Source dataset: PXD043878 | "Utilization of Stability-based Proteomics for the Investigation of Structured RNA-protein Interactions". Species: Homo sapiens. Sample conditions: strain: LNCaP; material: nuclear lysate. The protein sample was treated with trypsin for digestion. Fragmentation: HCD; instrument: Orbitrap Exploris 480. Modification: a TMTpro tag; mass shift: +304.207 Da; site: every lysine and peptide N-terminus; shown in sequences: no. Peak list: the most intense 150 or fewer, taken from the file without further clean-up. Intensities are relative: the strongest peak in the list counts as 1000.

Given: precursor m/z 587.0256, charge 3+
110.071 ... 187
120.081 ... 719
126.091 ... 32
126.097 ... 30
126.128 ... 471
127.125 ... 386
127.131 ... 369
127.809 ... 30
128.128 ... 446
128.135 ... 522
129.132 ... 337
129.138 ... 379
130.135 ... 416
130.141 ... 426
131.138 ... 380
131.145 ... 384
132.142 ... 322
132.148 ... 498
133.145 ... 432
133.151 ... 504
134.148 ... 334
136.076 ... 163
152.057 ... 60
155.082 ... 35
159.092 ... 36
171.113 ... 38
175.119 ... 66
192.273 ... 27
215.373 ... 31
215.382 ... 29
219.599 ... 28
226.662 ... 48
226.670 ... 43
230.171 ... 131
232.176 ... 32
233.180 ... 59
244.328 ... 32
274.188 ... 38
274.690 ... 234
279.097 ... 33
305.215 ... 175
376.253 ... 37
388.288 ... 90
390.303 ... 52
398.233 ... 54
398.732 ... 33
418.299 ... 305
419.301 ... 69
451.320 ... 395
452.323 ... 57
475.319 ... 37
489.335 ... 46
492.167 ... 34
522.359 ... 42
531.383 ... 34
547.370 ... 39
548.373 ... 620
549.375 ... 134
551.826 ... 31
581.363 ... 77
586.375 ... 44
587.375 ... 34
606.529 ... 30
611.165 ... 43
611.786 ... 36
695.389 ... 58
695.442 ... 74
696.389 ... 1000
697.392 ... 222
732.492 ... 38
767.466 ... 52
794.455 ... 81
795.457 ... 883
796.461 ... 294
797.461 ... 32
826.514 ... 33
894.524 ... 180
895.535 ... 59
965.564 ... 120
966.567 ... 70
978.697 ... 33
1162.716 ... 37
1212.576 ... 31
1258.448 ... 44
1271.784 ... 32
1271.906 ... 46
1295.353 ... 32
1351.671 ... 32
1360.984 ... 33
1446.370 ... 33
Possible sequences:
1. LYDVVAVFPK, secure
Mods: only the fixed ones | Formula: C73[13C]14H137N13[15N]4O20 | Calculated mass: 1758.0577 Da | Mass error: -1.5 ppm | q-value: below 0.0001 | Order taken from the database: none
Peaks accounted for: 120.081: immonium F | 126.128: reporter | 127.125: reporter | 127.131: reporter | 128.128: reporter | 128.135: reporter | 129.132: reporter | 129.138: reporter | 130.135: reporter | 130.141: reporter | 131.138: reporter | 131.145: reporter | 132.142: reporter | 132.148: reporter | 133.145: reporter | 133.151: reporter | 134.148: reporter | 136.076: immonium Y | 171.113: int(VA) | 274.690: y2++ | 279.097: int(YD) | 305.215: intact tag | 390.303: a1 | 418.299: b1 | 419.301: b1 13C | 451.320: y1 | 452.323: y1 13C | 548.373: y2 | 549.375: y2 13C | 581.363: b2 | 695.442: y3 | 696.389: b3 | 697.392: b3 13C | 767.466: a4 | 795.457: b4 | 796.461: b4 13C | 797.461: b4 13C2 | 894.524: b5 | 895.535: b5 13C | 965.564: b6 | 966.567: b6 13C